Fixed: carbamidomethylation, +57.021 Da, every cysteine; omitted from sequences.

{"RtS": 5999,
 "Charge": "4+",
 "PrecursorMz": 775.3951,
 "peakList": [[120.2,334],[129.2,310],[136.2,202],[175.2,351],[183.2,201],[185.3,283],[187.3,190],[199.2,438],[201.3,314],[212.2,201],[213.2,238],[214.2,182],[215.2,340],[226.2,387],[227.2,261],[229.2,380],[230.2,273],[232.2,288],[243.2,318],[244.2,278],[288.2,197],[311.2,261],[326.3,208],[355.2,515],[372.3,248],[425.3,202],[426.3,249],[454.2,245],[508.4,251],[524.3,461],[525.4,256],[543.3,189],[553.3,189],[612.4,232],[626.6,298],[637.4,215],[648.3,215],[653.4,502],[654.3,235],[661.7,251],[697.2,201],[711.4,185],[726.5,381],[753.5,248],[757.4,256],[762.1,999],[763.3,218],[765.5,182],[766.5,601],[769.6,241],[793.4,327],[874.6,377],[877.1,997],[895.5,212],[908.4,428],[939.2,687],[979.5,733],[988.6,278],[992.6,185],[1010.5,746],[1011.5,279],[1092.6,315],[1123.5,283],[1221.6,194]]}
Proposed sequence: LHKAHYVLM[Oxidation]NVEAPQEVIDELETTFR
Match probability: 99%
Modified residues: oxidation on M9 | Calculated mass: 3097.5543 Da | Mass error: -1.0 ppm | Matched intensity: 41% | Bonds covered: 13 of 25 | Neutral mass: 3097.551 Da | Residues the ladder does not order: L1-V7, L8-E12, P14-Q15, T24-F25
Fragment matches:
120.2  imm. F
136.2  imm. Y
175.2  y1
212.2  y3 2+
425.3  b7 2+
508.4  b13 3+
524.3  y4
626.6  b16 3+
653.4  y5
654.3  y5 M+1
697.2  b18 3+
726.5  b12 2+
762.1  b13 2+
766.5  y6
874.6  b15 2+
895.5  y7
939.2  b16 2+
988.6  b17 2+
992.6  y8-H2O
1010.5  y8
1011.5  y8 M+1
1092.6  b9-NH3
1123.5  y9

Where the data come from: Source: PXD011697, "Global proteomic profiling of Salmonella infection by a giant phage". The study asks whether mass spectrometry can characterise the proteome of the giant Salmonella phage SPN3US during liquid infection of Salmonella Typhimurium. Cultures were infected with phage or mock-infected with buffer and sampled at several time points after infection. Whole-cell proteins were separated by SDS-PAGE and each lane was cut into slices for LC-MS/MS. Sample details: organism: Salmonella enterica serovar Typhimurium; material: cells; medium: M9CA medium with glucose. Proteolysis: trypsin. Instrument = Orbitrap Fusion Lumos. Low-resolution MS/MS; allow 0.5 m/z on fragment masses.